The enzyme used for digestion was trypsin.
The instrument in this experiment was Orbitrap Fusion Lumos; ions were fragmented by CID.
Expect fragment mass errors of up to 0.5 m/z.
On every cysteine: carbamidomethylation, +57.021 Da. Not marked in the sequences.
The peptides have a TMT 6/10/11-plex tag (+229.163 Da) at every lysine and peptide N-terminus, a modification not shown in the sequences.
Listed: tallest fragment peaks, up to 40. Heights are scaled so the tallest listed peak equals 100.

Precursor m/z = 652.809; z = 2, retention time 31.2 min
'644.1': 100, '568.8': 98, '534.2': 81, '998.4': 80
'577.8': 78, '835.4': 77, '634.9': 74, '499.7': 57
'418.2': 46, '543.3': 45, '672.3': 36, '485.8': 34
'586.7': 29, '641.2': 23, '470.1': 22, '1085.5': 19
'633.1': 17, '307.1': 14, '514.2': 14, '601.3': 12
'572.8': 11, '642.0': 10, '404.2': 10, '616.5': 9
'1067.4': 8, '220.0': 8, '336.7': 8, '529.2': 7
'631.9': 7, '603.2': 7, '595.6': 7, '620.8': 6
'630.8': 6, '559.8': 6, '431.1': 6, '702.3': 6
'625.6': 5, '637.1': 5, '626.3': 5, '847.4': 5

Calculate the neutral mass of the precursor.
M = (m/z − 1.00728) × 2 = 1303.603 Da.

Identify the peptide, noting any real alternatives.
1. FHSAYYSSN 0.99

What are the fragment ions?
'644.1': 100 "p-H2O^2+", '568.8': 98 "unknown", '534.2': 81 "unknown", '998.4': 80 "b6"
'577.8': 78 "unknown", '835.4': 77 "b5", '634.9': 74 "unknown", '499.7': 57 "b6^2+"
'418.2': 46 "b5^2+", '543.3': 45 "b7^2+", '672.3': 36 "b4", '485.8': 34 "unknown"
'586.7': 29 "b8^2+", '641.2': 23 "unknown", '470.1': 22 "y4", '1085.5': 19 "b7"
'633.1': 17 "y5", '307.1': 14 "y3", '514.2': 14 "b2", '601.3': 12 "b3"
'572.8': 11 "unknown", '642.0': 10 "unknown", '404.2': 10 "unknown", '616.5': 9 "unknown"
'1067.4': 8 "b7-H2O", '220.0': 8 "y2", '336.7': 8 "b4^2+", '529.2': 7 "unknown"
'631.9': 7 "unknown", '603.2': 7 "unknown", '595.6': 7 "unknown", '620.8': 6 "unknown"
'630.8': 6 "unknown", '559.8': 6 "unknown", '431.1': 6 "unknown", '702.3': 6 "unknown"
'625.6': 5 "unknown", '637.1': 5 "unknown", '626.3': 5 "unknown", '847.4': 5 "unknown"

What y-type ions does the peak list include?
y2, y3, y4 and y5.

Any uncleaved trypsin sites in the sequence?
The peptide contains none.